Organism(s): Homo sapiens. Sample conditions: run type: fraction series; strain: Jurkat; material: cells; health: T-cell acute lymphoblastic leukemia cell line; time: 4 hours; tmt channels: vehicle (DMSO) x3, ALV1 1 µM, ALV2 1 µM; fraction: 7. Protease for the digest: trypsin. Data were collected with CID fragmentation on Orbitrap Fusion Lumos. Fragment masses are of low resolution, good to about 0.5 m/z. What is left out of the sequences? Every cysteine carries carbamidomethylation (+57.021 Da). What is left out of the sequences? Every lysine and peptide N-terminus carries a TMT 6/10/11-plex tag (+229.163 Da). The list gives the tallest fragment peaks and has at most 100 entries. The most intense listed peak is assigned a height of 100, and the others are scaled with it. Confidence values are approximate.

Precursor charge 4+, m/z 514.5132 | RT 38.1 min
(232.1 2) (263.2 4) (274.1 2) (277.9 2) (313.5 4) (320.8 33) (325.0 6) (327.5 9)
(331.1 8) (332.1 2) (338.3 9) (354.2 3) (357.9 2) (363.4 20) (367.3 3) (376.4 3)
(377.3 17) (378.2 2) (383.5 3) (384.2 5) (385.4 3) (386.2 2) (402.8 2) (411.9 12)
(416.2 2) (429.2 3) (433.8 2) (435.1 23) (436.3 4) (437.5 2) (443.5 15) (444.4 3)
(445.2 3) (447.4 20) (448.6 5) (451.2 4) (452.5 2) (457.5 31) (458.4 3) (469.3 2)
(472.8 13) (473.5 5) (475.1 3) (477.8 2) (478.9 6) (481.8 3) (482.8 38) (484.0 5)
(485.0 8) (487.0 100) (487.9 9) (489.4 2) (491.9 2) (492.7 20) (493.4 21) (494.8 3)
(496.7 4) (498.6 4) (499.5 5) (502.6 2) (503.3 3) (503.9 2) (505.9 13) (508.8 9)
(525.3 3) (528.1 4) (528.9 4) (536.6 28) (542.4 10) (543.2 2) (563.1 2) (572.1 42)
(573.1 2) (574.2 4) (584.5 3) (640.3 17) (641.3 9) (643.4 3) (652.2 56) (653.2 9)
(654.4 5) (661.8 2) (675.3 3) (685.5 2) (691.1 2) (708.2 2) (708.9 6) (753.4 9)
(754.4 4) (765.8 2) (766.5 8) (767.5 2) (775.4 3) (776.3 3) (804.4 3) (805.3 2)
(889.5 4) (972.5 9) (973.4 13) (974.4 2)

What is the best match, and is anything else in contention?
HSADICAVPAESHIYR
Conf.: near certain

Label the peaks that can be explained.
{"320.8": "b4^2", "338.3": "y2 or y5^2", "367.3": "b1", "377.3": "b5^2", "435.1": "y11^3", "451.2": "y3", "457.5": "b6^2", "472.8": "y12^3", "487.0": "y8^2", "492.7": "b7^2", "525.3": "b3", "536.6": "y9^2", "542.4": "b8^2", "572.1": "y10^2", "640.3": "b4", "641.3": "b4 M+1", "652.2": "y11^2", "675.3": "y5", "753.4": "b5", "754.4": "b5 M+1", "804.4": "y6", "805.3": "y6 M+1", "972.5": "y8"}

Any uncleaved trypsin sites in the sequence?
The peptide contains none.